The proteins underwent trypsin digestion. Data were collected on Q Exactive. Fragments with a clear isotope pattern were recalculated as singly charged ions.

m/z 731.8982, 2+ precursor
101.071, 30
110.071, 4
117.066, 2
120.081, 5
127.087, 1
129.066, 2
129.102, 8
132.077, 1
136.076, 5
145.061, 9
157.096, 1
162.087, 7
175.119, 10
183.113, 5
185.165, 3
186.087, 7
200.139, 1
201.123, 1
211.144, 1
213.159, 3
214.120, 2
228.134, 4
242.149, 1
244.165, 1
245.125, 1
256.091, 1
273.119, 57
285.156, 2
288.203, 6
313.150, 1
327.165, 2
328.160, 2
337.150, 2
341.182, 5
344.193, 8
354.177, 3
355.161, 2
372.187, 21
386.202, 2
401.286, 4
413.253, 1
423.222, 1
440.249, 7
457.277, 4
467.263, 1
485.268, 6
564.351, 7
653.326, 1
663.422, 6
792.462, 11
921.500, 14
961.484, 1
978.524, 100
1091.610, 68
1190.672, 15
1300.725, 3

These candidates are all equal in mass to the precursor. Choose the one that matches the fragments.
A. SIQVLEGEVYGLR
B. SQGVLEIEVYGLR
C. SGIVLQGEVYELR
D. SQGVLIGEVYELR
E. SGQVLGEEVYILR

Candidate E, SGQVLGEEVYILR.

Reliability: 0.99
Peaks accounted for: Q immonium (101.071), a2 (117.066), Y immonium (136.076), b2 (145.061), y1 (175.119), int(VL-CO) (185.165), int(GQ) (186.087), int(QV-CO) (200.139), int(VL) (213.159), int(QV) (228.134), a3 (245.125), b3-NH3 (256.091), b3 (273.119), int(GQV) (285.156), y2 (288.203), a4 (344.193), b4-H2O (354.177), b4-NH3 (355.161), b4 (372.187), y3 (401.286), a5 (457.277), b5-H2O (467.263), b5 (485.268), y4 (564.351), b7-H2O (653.326), y5 (663.422), y6 (792.462), y7 (921.500), y8 (978.524), y9 (1091.610), y10 (1190.672), y11-H2O (1300.725)